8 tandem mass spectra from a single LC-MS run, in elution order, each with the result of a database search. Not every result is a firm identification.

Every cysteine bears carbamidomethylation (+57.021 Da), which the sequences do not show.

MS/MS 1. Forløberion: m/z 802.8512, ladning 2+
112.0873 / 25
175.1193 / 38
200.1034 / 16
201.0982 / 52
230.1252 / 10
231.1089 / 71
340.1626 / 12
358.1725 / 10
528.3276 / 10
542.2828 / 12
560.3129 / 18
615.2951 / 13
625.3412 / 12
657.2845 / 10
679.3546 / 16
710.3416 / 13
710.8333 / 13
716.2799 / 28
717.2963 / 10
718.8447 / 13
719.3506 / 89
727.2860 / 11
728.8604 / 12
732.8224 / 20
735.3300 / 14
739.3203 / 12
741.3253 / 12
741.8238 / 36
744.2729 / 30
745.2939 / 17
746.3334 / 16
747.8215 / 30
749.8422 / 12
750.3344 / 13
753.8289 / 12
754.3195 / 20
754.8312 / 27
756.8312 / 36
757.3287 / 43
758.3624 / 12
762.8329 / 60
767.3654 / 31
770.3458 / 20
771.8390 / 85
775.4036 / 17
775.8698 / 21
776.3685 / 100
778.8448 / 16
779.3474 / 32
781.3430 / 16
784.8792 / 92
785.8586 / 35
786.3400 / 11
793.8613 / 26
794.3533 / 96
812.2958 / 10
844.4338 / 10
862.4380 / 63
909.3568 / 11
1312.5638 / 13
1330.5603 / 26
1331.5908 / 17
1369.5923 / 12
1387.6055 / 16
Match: unidentified

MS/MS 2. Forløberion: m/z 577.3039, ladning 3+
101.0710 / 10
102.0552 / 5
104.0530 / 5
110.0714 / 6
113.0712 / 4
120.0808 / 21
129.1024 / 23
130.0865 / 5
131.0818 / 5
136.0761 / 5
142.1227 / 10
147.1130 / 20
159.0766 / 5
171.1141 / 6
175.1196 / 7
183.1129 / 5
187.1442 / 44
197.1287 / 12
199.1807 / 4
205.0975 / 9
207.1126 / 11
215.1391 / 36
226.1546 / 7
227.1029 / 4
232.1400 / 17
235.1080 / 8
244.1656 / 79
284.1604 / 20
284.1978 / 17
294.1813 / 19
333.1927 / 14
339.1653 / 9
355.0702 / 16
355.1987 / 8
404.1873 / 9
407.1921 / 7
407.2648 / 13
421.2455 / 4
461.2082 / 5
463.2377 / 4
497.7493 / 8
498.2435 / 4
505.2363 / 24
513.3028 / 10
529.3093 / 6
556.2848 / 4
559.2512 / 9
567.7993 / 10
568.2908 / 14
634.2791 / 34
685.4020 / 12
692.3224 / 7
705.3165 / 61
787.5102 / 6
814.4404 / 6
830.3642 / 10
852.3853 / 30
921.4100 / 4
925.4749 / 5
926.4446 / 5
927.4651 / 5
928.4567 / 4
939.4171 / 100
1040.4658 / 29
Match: unidentified

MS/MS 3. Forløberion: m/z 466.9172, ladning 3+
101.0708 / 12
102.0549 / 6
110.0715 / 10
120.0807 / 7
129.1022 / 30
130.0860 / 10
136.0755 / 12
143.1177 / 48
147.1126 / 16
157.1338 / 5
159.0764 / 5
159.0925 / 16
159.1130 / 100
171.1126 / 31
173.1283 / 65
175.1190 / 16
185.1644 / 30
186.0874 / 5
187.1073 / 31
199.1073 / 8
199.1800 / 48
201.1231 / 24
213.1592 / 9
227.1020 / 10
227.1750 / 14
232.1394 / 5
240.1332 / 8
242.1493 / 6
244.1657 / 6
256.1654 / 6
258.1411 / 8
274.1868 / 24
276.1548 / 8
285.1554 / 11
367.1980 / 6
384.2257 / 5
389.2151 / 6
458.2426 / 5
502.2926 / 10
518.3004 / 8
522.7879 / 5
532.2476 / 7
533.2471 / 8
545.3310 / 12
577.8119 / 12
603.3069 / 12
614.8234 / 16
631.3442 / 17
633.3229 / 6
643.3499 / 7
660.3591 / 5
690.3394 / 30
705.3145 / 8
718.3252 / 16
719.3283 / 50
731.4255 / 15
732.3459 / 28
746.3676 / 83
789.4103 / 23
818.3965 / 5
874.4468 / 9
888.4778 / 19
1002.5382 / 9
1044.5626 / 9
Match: no peptide assigned
Some peaks fit a peptide that may have been co-isolated: ILQGVVVGDKNEK/3 at m/z 466.94, with y1+ 147.1126, b2+ 227.1750, y2+ 276.1548, y5+ 633.3229, y6+ 690.3394, y7+ 789.4103, y8+ 888.4778, y10+ 1044.5626

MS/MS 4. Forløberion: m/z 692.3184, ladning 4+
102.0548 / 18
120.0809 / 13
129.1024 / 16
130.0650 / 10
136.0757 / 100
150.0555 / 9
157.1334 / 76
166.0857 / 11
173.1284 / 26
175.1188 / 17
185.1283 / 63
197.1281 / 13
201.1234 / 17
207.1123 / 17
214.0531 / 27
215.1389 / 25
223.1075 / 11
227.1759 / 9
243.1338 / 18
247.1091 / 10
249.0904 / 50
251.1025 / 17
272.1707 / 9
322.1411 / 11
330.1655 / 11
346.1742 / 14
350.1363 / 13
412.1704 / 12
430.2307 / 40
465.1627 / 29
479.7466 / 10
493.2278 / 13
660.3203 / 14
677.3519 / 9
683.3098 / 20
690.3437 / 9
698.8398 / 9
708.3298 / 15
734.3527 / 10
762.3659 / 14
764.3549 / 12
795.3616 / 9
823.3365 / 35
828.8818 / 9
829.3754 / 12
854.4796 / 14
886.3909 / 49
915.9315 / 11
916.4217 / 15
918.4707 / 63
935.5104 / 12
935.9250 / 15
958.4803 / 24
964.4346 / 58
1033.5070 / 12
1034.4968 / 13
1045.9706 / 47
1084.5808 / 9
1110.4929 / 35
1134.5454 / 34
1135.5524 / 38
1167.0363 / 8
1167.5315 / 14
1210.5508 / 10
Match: no peptide assigned

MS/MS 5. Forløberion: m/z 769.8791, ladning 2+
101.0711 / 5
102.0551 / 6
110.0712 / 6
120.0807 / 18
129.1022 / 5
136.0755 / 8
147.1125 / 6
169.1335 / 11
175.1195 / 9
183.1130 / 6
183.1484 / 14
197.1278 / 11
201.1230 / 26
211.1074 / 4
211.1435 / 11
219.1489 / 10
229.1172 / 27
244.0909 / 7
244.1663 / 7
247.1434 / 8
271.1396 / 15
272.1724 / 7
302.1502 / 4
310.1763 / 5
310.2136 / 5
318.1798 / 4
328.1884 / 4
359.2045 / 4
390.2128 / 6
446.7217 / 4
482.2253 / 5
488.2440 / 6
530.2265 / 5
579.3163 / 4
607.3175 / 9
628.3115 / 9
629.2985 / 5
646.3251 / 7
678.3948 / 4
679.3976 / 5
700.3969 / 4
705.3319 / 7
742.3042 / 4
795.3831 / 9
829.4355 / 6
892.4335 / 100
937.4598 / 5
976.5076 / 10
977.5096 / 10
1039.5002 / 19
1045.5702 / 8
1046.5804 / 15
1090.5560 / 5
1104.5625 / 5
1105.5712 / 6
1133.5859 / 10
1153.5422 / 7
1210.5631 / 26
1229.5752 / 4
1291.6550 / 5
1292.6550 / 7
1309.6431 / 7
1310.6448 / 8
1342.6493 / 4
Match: unidentified
Some peaks fit a peptide that may have been co-isolated: EVVGNFPGMTFSPR/2 at m/z 769.38, with y1+ 175.1195, b2+ 229.1172, y2+ 272.1724, b3+ 328.1884, y3+ 359.2045, y5+ 607.3175, y7+ 795.3831, y8+ 892.4335, y9+ 1039.5002, y10+ 1153.5422, y11+ 1210.5631, y12+ 1309.6431

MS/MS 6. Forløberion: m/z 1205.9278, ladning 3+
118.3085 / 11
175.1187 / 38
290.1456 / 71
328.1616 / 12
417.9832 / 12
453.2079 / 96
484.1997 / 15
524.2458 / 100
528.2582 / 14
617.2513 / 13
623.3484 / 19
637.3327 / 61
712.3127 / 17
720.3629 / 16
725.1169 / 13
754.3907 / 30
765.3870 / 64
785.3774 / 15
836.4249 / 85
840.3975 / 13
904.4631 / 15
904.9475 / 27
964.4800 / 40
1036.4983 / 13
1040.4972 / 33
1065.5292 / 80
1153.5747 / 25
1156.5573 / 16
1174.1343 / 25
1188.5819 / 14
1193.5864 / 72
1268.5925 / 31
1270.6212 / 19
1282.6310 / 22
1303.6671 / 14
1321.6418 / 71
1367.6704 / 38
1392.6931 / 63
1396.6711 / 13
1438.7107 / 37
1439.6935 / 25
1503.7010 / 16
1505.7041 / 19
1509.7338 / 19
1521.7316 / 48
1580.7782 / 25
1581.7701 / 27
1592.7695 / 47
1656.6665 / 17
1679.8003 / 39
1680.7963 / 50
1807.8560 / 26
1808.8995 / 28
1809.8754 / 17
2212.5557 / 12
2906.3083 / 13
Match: unidentified

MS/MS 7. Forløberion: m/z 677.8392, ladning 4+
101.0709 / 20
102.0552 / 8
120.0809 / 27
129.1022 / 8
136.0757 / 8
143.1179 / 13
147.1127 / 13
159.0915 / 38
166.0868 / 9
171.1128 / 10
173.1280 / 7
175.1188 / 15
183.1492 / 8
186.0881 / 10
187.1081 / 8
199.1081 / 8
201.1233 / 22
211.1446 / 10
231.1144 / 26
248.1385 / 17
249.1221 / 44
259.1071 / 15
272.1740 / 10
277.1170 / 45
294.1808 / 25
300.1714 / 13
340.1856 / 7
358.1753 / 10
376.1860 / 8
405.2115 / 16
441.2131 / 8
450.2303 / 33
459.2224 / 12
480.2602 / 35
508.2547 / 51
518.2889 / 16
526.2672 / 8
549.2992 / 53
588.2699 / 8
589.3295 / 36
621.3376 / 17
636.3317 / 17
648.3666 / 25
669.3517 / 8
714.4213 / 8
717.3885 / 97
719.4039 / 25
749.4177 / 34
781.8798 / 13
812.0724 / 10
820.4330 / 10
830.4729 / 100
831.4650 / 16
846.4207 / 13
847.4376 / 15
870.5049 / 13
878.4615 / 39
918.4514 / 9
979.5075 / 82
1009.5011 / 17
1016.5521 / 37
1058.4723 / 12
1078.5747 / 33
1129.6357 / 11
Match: no confident match
Some peaks fit a peptide that may have been co-isolated: EFVTELNEVFK/2 at m/z 677.84, with y1+ 147.1127, b2+ 277.1170, y2+ 294.1808, b3+ 376.1860, y5+ 636.3317, y6+ 749.4177, y7+ 878.4615, y8+ 979.5075, y9+ 1078.5747

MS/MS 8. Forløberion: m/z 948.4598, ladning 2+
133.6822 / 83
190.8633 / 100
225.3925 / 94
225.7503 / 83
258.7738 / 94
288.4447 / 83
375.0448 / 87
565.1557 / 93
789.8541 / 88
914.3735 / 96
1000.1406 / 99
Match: GKTILPDWATWECYR
Confidence: outside chance
Runners-up: none
Fragment ions:
914.3735 → y6+

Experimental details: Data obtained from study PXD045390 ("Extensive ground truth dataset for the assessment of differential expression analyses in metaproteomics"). Digestion enzyme: trypsin. Peptides were fragmented with HCD and the spectra were recorded on Orbitrap Exploris 480.